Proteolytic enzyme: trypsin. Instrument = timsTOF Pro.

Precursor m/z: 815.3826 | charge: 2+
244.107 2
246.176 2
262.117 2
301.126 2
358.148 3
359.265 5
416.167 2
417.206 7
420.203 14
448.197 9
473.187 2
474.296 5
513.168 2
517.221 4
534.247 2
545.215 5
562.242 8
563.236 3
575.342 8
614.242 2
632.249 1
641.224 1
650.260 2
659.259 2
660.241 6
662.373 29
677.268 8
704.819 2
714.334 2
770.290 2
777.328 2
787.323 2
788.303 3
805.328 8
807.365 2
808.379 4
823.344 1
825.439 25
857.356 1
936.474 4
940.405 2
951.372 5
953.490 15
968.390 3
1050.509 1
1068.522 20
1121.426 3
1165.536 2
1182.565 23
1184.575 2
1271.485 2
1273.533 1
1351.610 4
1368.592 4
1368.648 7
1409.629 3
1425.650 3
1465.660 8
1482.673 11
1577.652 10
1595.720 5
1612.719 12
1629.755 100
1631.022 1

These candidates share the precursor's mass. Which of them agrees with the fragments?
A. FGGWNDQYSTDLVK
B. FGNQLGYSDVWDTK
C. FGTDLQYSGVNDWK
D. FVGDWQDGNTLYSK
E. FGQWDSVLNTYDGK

(A)
Matched b and y ions by option: 18 for A, 2 for B, 4 for C, 1 for D and 2 for E.

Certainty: very high, 99%
Peak labels: 359.27 -> y3, 474.30 -> y4, 575.34 -> y5, 662.37 -> y6, 825.44 -> y7, 953.49 -> y8, 1068.52 -> y9, 1182.57 -> y10, 1368.65 -> y11, 1425.65 -> y12, 1482.67 -> y13, 262.12 -> b3, 448.20 -> b4, 562.24 -> b5, 677.27 -> b6, 805.33 -> b7, 968.39 -> b8, 1271.49 -> b11, 936.47 -> y8-NH3, 1050.51 -> y9-H2O, 1165.54 -> y10-NH3, 1351.61 -> y11-NH3, 704.82 -> y12-NH3^2+, 244.11 -> b3-H2O, 545.22 -> b5-NH3, 659.26 -> b6-H2O, 660.24 -> b6-NH3, 787.32 -> b7-H2O, 788.30 -> b7-NH3, 951.37 -> b8-NH3, 1465.66 -> b13-H2O, 420.20 -> a4, 534.25 -> a5, 777.33 -> a7, 1629.76 -> precursor